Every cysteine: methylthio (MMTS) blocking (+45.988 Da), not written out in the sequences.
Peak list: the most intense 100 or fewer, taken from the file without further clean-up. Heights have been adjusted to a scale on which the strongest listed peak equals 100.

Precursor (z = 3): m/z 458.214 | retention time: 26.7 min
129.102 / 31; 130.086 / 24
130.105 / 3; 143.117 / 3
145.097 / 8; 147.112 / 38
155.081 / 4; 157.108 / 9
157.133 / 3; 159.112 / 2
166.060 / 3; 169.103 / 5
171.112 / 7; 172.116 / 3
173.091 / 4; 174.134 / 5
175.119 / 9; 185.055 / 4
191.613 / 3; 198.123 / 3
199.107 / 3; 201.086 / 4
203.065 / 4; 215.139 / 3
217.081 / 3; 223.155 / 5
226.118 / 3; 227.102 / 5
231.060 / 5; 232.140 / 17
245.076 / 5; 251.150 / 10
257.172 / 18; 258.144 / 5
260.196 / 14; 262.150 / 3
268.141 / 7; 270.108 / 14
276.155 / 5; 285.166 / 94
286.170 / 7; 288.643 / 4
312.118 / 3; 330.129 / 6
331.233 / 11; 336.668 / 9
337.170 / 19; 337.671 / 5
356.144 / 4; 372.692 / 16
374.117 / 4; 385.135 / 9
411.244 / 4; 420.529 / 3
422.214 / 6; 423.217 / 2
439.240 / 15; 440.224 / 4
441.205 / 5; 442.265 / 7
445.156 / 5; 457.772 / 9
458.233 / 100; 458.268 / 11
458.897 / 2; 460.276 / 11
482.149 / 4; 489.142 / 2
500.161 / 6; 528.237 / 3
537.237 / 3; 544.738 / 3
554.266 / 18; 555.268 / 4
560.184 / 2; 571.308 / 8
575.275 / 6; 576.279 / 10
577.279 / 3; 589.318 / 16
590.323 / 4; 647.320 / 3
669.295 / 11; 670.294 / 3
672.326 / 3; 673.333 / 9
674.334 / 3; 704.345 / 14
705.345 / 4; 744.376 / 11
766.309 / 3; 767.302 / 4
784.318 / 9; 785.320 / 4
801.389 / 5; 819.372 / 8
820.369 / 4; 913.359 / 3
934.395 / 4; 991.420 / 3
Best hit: RQPGDDDEEALK [99%]
Modified residues: none; Theoretical neutral mass: 1371.6266 Da; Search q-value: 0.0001; Protein match: ABC transporter domain-containing protein (AXG93_473s1180, A0A176W2H0); Measured neutral mass: 1371.620 Da
Annotation: 285.166 b2 | 147.112 y1 | 129.102 y1-18 | 130.086 y1-17 | 257.172 a2 | 554.266 b5 | 589.318 y5 | 439.240 b4 | 270.108 int. PGD | 704.345 y6 | 260.196 y2 | 331.233 y3 | 460.276 y4 | 669.295 b6 | 784.318 b7 | 385.135 int. PGDD | 819.372 y7 | 571.308 y5-18 | 286.170 b2 M+1 | 442.265 y4-18 | 268.141 b2-17 | 422.214 b4-17 | 500.161 int. PGDDD | 330.129 int. EEA | 245.076 int. DE | 445.156 int. DEEA | 231.060 int. DD | 201.086 int. EA | 555.268 b5 M+1 | 705.345 y6 M+1 | 934.395 y8 | 173.091 int. EA-28 | 155.081 int. PG | 203.065 int. DD-28 | 820.369 y7 M+1 | 590.323 y5 M+1 | 785.320 b7 M+1 | 374.117 int. DEE | 411.244 a4 | 991.420 y9 | 766.309 b7-18 | 226.118 int. QP | 913.359 b8 | 130.105 y1-18 M+1 | 312.118 int. EEA-18 | 217.081 int. DE-28 | 670.294 b6 M+1 | 537.237 b5-17 | 191.613 b3^2+ | 544.738 y10^2+ | 198.123 int. QP-28 | 423.217 b4-17 M+1 | 489.142 int. DDEE

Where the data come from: The sample was prepared from Marchantia polymorpha. Enzymatic digestion was performed using trypsin. The instrument in this experiment was Orbitrap Exploris 480; ions were fragmented by HCD.